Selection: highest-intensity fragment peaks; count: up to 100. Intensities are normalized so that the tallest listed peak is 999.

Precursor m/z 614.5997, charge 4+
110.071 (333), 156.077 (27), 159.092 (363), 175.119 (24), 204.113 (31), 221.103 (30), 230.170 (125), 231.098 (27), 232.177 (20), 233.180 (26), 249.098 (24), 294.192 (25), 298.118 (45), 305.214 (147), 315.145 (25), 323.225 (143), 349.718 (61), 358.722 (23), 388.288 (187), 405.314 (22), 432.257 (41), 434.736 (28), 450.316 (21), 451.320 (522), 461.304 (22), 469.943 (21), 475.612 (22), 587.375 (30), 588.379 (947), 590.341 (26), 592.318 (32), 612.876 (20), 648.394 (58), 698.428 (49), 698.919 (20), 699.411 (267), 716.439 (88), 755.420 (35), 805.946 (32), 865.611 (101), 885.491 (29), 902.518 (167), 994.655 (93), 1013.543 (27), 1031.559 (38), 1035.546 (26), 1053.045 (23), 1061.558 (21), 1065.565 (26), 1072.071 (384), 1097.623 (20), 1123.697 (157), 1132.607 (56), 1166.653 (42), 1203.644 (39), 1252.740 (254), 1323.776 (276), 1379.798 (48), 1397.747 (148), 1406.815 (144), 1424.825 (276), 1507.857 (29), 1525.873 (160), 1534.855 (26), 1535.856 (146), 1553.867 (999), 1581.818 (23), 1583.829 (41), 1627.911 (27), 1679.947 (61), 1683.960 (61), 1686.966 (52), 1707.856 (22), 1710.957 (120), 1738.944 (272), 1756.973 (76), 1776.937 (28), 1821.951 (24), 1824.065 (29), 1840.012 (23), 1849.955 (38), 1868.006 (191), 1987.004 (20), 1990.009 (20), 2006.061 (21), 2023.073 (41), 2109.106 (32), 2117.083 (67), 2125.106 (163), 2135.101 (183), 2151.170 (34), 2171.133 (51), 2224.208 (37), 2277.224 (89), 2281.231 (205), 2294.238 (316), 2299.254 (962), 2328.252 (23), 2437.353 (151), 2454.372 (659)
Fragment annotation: {"110.071": "imm. H", "159.092": "imm. W", "231.098": "internal TE", "305.214": "tag ion", "315.145": "internal WQ", "358.722": "y3++", "405.314": "a1", "451.320": "y1", "475.612": "b7+++", "588.379": "y2", "698.428": "y3-H2O", "699.411": "y3-NH3", "716.439": "y3", "865.611": "b2", "885.491": "y4-NH3", "902.518": "y4", "994.655": "b3", "1013.543": "y5-H2O", "1031.559": "y5", "1123.697": "b4", "1132.607": "y6", "1203.644": "y7", "1252.740": "b5", "1323.776": "b6", "1406.815": "b7-H2O", "1424.825": "b7", "1525.873": "a8", "1535.856": "b8-H2O", "1553.867": "b8", "1840.012": "a10", "1868.006": "b10", "2006.061": "y11-NH3", "2023.073": "y11"}
Leading candidate: [TMTpro]-KK[TMTpro]EEEATEWQHK[TMTpro] (low, 60%); K[TMTpro]K[TMTpro]EEEATEWQHK[TMTpro] (very low, 35%)
Positional isomers that this scan does not fully resolve.
From protein: Radixin (Rdx, Q5PQK5); Protein positions: 478-489

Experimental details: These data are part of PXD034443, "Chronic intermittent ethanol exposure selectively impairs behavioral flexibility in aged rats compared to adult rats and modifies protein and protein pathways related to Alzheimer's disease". Species of origin: Rattus norvegicus. Sample conditions: material: hippocampus; time: young adult (8 weeks old at start); tmt mix: ethanol gavage and water gavage rats; fraction: 22. Proteins were digested with trypsin. Instrument: Q Exactive HF.